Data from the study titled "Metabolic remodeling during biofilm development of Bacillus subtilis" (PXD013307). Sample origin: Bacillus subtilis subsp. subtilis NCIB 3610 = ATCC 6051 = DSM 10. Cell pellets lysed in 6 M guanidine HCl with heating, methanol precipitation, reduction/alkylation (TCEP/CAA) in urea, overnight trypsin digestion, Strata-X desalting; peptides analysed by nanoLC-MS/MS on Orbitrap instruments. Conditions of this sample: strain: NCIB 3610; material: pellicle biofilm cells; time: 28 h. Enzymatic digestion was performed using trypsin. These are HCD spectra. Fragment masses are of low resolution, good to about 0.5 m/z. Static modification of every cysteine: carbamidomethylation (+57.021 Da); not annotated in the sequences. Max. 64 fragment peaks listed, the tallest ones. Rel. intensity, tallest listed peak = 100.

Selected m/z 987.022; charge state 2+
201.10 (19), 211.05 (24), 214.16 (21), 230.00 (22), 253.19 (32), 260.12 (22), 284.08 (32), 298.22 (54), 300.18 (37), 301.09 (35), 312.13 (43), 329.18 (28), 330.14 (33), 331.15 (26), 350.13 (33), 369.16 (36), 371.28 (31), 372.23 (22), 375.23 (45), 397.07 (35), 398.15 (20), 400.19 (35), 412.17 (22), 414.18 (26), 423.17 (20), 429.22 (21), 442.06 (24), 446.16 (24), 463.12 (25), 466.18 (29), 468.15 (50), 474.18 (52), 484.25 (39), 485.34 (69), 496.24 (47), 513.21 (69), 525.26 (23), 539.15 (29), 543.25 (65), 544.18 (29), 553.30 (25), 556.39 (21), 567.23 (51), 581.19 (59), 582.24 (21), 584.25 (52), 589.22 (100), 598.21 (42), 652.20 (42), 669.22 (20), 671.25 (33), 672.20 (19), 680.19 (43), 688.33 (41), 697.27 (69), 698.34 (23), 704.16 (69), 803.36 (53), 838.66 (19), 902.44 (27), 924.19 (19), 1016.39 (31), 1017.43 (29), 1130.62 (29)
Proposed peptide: LALADNVPYNVVDSQNLK, 99%
Theoretical neutral mass: 1972.0266 Da | Explained intensity: 32% | Backbone bonds with an ion: 11 of 17 | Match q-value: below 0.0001 | Residues whose order the peaks leave open: L1-L3, P8-Y9, S14-N16, L17-K18
Fragment annotation:
589.22  y5
704.16  y6
697.27  b7
581.19  b6-NH3
298.22  b3
803.36  y7
598.21  b6
688.33  y12²⁺
484.25  b5
369.16  b4
1016.39  y9
466.18  b5-H2O
902.44  y8
698.34  b7 isotope
260.12  y2
582.24  b6-NH3 isotope
669.22  a7